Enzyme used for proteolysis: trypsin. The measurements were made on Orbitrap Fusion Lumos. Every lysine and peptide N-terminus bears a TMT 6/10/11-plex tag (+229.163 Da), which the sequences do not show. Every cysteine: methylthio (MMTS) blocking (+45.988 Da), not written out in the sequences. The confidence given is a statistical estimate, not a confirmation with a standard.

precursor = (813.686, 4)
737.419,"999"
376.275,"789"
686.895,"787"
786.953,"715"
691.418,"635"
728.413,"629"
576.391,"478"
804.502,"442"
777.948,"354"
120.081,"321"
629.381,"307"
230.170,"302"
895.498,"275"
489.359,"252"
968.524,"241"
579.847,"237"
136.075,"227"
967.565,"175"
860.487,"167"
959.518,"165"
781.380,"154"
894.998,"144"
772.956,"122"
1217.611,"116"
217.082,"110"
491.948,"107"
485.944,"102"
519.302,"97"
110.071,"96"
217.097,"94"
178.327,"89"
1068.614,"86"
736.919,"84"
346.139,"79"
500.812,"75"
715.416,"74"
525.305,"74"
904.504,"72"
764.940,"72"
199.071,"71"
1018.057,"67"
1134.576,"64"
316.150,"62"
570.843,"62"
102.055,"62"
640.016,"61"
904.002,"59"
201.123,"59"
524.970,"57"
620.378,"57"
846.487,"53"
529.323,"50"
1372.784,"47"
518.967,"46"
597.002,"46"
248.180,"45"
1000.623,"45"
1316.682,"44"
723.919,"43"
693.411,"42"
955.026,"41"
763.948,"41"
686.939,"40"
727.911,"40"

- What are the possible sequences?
    KVNAEGTVDTVFSEVCTYLDSLK - almost certain

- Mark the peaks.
  102.06 immonium E | 120.08 immonium F | 136.08 immonium Y | 199.07 DT-H2O internal | 201.12 TV internal | 217.08 DT internal | 230.17 intact tag | 316.15 TVD internal | 376.28 y1 | 489.36 y2 | 500.81 b5(2+) | 529.32 b6(2+) | 570.84 b7-H2O(2+) | 576.39 y3 | 579.85 b7(2+) | 620.38 b8-H2O(2+) | 629.38 b8(2+) | 686.90 b9(2+) | 691.42 y4 | 728.41 b10-H2O(2+) | 737.42 b10(2+) | 777.95 b11-H2O(2+) | 786.95 b11(2+) | 804.50 y5 | 860.49 b12(2+) | 895.00 b13-H2O(2+) | 895.50 b13-H2O(2+) M+1 | 904.00 b13(2+) | 904.50 b13(2+) M+1 | 959.52 b14-H2O(2+) | 967.57 y6 | 968.52 b14(2+) | 1000.62 b5 | 1018.06 b15(2+) | 1068.61 y7 | 1134.58 b17-NH3(2+) | 1217.61 y8 | 1316.68 y9 | 1372.78 b9

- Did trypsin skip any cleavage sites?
  Missed sites: 1, after K1.

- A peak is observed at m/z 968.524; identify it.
  Peak at m/z 968.524, assigned b14(2+): the first 14 residues (KVNAEGTVDTVFSE), charge 2+.

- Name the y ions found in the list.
  y1, y2, y3, y4, y5, y6, y7, y8 and y9.

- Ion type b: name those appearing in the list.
  b5, b6, b7, b8, b9, b10, b11, b12, b13, b14 and b15.